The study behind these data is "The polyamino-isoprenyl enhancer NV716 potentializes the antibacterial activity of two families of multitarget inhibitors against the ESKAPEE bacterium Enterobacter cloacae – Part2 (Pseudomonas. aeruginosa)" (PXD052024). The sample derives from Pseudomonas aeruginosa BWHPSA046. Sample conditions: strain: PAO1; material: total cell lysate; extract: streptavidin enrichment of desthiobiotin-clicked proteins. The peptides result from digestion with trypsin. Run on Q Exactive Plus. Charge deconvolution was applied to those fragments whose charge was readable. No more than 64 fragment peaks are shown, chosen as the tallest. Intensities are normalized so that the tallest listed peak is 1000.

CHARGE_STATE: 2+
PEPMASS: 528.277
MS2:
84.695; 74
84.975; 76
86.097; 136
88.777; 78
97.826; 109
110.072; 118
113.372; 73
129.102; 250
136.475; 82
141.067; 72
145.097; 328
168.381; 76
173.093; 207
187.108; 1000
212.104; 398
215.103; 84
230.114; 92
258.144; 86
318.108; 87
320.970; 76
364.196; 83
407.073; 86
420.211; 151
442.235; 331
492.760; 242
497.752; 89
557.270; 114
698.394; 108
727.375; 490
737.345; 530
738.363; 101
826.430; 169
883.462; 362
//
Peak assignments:
y4	420.211
y5	557.270
y7	727.375
y7^2	364.196
y9	883.462
y9^2	442.235
y10^2	492.760
b2	173.093
b3	230.114
y1-H2O	129.102
y2-H2O	258.144
b3-H2O	212.104
a2	145.097
L/I immonium	86.097
H immonium	110.072
ID: ATGVGLHSGEK
Estimated probability: 0.99
Modifications: none; Cleavages seen: 6 of 10; Protein match: UDP-3-O-acyl-N-acetylglucosamine deacetylase (lpxC, P47205); Residues whose order the peaks leave open: G5-L6, S8-K11